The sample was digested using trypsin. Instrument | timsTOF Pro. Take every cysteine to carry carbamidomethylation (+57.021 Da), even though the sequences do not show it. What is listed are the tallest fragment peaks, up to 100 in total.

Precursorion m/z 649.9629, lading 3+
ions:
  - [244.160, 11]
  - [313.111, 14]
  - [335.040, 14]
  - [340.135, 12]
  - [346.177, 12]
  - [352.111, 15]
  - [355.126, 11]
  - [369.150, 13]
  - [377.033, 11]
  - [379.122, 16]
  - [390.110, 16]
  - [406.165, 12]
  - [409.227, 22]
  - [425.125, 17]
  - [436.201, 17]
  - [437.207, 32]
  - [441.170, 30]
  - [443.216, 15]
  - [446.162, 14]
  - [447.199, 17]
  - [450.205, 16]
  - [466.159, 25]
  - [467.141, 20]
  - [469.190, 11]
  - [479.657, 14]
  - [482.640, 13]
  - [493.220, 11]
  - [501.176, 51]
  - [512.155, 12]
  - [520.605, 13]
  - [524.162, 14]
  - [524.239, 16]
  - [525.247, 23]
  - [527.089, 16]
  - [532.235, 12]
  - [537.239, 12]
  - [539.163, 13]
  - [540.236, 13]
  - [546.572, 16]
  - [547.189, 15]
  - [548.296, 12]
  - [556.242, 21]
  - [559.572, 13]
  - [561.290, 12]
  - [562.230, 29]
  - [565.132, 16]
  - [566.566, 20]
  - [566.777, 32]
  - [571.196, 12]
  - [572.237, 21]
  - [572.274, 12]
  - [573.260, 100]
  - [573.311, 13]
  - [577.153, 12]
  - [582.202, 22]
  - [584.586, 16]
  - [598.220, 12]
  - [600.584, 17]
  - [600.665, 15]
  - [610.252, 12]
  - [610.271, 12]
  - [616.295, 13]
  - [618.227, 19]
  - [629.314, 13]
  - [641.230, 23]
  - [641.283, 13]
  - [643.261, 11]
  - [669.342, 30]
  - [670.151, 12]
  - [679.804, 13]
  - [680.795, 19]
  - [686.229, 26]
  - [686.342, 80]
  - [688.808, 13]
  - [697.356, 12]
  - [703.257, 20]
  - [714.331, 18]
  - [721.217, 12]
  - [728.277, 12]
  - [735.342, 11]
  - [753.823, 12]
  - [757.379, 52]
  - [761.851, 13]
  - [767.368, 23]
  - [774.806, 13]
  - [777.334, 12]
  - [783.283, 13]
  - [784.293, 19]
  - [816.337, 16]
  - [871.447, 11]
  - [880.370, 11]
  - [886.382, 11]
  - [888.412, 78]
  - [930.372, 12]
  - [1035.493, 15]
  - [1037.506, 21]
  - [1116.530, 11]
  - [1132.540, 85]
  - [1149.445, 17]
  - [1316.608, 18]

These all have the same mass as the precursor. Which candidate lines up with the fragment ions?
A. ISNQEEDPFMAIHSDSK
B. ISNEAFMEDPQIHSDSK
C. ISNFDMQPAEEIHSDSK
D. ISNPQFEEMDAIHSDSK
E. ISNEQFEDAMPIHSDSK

(A)
Count the b and y ions that match: 12 for A, 3 for B, 3 for C, 4 for D and 5 for E.

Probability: 99%
Assignments: 436.201 is y4 | 443.216 is b4 | 556.242 is y5-NH3 | 566.777 is y10²⁺ | 572.274 is b5 | 573.260 is y5 | 679.804 is y12-H2O²⁺ | 686.342 is y6 | 688.808 is y12²⁺ | 757.379 is y7 | 816.337 is b7 | 888.412 is y8 | 1035.493 is y9 | 1132.540 is y10